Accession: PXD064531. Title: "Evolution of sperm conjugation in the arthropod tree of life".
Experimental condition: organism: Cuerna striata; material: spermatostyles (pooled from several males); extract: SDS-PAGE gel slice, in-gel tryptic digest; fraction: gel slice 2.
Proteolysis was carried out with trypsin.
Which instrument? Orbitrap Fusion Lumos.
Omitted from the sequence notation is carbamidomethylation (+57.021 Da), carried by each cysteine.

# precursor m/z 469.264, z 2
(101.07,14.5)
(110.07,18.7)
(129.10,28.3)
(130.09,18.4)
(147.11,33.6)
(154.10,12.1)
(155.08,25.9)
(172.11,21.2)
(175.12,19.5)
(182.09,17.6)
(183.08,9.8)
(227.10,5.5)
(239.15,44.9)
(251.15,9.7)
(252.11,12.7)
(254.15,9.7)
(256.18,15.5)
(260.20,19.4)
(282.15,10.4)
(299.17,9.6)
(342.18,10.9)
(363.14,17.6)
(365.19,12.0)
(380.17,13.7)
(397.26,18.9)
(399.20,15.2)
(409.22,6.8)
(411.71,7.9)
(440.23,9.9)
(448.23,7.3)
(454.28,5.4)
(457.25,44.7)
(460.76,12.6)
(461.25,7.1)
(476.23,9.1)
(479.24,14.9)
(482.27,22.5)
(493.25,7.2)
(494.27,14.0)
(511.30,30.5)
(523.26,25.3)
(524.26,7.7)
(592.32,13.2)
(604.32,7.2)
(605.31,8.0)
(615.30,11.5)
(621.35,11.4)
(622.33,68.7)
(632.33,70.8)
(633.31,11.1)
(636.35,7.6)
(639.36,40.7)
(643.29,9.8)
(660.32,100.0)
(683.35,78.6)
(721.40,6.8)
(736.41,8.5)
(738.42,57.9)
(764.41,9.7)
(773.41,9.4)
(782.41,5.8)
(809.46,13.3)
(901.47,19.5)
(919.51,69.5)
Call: QAVQNHIK (confidence 0.99)
Modifications: none
Chemical formula: C40H68N14O12
Matched intensity: 50%
Cleavages seen: 7 of 7
Residues the ladder does not order: none
Fragment assignments: immonium H 110.07, y1-H2O 129.10, y1-NH3 130.09, y1 147.11, a2 172.11, b2-H2O 182.09, b2-NH3 183.08, int HI 251.15, int NH 252.11, y2 260.20, b3-NH3 282.15, b3 299.17, int VQN 342.18, int NHI 365.19, int QNH 380.17, y3 397.26, b4-H2O 409.22, int VQNH 479.24, int QNHI 493.25, y4-NH3 494.27, y4 511.30, b5-H2O 523.26, y5-NH3 622.33, y5 639.36, b6-H2O 660.32, y6-NH3 721.40, y6 738.42, b7-H2O 773.41, y7 809.46